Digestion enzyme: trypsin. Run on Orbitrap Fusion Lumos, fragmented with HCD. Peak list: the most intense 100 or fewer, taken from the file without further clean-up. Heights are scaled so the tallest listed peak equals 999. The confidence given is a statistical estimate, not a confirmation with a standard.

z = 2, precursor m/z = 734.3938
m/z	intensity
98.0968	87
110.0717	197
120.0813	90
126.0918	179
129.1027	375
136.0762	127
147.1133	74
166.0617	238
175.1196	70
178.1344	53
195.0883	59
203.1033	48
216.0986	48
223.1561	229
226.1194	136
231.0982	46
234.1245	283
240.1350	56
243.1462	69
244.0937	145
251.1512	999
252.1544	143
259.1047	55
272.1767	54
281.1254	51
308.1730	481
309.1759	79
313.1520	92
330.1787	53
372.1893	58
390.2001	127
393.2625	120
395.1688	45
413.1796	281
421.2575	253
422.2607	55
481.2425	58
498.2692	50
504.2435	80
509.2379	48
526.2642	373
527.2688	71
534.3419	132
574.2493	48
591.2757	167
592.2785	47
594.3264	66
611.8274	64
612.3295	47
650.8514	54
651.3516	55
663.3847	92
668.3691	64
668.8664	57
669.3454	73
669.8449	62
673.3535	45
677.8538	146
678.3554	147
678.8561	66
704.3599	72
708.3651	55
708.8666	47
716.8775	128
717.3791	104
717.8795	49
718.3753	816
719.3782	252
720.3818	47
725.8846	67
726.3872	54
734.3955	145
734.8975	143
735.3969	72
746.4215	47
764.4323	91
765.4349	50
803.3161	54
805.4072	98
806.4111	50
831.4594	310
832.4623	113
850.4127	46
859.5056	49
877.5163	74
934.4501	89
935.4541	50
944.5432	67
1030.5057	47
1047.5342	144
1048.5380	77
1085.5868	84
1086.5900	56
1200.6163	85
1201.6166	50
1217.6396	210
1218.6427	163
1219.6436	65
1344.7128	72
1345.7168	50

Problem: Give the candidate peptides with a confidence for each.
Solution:
1. LHGILETLSNKEN, high, 99%

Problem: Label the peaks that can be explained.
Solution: y(3) = 390.2001 | y(4) = 504.2435 | y(5) = 591.2757 | y(6) = 704.3599 | y(7) = 805.4072 | y(8) = 934.4501 | y(9) = 1047.5342 | y(11) = 1217.6396 | y(12)++ = 677.8538 | b(2) = 251.1512 | b(3) = 308.1730 | b(4) = 421.2575 | b(5) = 534.3419 | b(6) = 663.3847 | b(7) = 764.4323 | b(8) = 877.5163 | b(12)++ = 668.3691 | y(2)-H2O = 244.0937 | y(3)-H2O = 372.1893 | y(5)-NH3 = 574.2493 | y(9)-NH3 = 1030.5057 | y(11)-NH3 = 1200.6163 | y(12)-NH3++ = 669.3454 | b(7)-H2O = 746.4215 | b(8)-H2O = 859.5056 | a(2) = 223.1561 | a(4) = 393.2625 | precursor-NH3++ = 725.8846 | precursor++ = 734.3955 | HG internal = 195.0883 | ET-CO internal = 203.1033 | ET internal = 231.0982 | NK internal = 243.1462 | SNK internal = 330.1787 | H immonium = 110.0717 | b(2) isotope = 252.1544 | b(3) isotope = 309.1759 | b(4) isotope = 422.2607 | y(5) isotope = 592.2785 | b(12)++ isotope = 668.8664 | y(12)-NH3++ isotope = 669.8449 | y(12)++ isotope = 678.3554 | y(12)++ 2nd isotope = 678.8561 | precursor-NH3++ isotope = 726.3872 | precursor++ isotope = 734.8975 | precursor++ 2nd isotope = 735.3969 | b(7) isotope = 765.4349 | y(7) isotope = 806.4111 | y(8) isotope = 935.4541 | y(9) isotope = 1048.5380 | y(11)-NH3 isotope = 1201.6166 | y(11) isotope = 1218.6427 | y(11) 2nd isotope = 1219.6436

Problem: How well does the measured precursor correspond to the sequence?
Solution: The computed m/z is 734.3937; the error is therefore +0.1 ppm.